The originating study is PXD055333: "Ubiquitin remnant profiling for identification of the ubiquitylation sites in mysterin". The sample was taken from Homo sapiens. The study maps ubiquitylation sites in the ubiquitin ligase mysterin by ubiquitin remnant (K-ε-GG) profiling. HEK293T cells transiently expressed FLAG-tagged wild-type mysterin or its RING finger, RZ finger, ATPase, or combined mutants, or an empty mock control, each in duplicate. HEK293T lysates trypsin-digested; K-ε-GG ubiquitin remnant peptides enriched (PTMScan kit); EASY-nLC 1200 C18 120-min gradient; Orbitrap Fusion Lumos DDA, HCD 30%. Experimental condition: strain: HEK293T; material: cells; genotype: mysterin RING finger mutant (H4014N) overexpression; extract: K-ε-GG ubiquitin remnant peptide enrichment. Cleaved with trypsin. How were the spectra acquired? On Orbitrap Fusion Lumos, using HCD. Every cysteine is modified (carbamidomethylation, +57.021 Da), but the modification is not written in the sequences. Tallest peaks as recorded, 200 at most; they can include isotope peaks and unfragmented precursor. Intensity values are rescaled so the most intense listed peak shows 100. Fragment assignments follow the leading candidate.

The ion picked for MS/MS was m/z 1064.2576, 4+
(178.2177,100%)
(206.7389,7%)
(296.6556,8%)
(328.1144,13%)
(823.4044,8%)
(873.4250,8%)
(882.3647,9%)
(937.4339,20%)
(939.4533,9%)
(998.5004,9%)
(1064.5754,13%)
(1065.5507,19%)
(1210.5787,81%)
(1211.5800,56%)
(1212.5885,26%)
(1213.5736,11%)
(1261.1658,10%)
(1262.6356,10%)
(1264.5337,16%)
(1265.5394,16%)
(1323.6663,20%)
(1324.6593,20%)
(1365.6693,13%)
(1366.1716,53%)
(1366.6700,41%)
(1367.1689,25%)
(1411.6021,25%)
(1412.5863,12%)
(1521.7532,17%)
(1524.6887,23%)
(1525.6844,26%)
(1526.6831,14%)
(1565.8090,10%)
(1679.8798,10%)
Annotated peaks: [(998.5004, "y8+"), (1210.5787, "y10+ +PD"), (1323.6663, "y11+ +L"), (1565.8090, "y12+ +K[+114.0429]"), (1365.6693, "y22++"), (937.4339, "b8+"), (1264.5337, "b11+ +PDD"), (1411.6021, "b12+ +F"), (1524.6887, "b13+ +L"), (328.1144, "PDD internal"), (1211.5800, "y10+ 13C"), (1212.5885, "y10+ 13C2"), (1265.5394, "b11+ 13C"), (1324.6593, "y11+ 13C"), (1525.6844, "b13+ 13C"), (1526.6831, "b13+ 13C2")]
Assignment: KTFESTENPDDFLPSVMTCVNYLK[+114.0429]LPDYSSIEIMR
How sure: 60%
Lower-ranked matches: none